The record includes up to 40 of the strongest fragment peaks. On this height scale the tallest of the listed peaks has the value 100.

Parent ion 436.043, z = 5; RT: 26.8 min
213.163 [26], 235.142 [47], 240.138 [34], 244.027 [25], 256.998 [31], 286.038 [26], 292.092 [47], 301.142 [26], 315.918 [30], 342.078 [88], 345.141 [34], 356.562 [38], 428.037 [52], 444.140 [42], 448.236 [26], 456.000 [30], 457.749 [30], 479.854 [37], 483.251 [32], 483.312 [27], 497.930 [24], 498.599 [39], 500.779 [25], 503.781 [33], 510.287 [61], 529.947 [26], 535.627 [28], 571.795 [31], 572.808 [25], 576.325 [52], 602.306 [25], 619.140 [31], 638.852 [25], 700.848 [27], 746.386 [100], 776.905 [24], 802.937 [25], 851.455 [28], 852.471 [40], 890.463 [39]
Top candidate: VIYVPLTDKEKQWSRWK (fairly high)
Mods: none
Theoretical neutral mass: 2175.1841 Da
Explained intensity: 24%
Cleavages seen: 6 of 16
Order not fixed by the main ion series: V1-I2, Y3-V4, T7-K11, Q12-W13, S14-K17
Fragment matches:
m/z 213.163: b_2
m/z 497.930: y_11+++
m/z 500.779: y_7-H2O++
m/z 535.627: y_12+++
m/z 576.325: y_4
m/z 746.386: y_11++
m/z 802.937: y_12++
m/z 851.455: y_13++
m/z 890.463: y_6

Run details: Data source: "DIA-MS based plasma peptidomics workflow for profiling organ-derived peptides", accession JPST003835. Organism: Mus musculus. The sample: material: cerebellum; extract: endogenous peptide extract. Measurement was carried out with no protease digestion. For these measurements the instrument was timsTOF HT.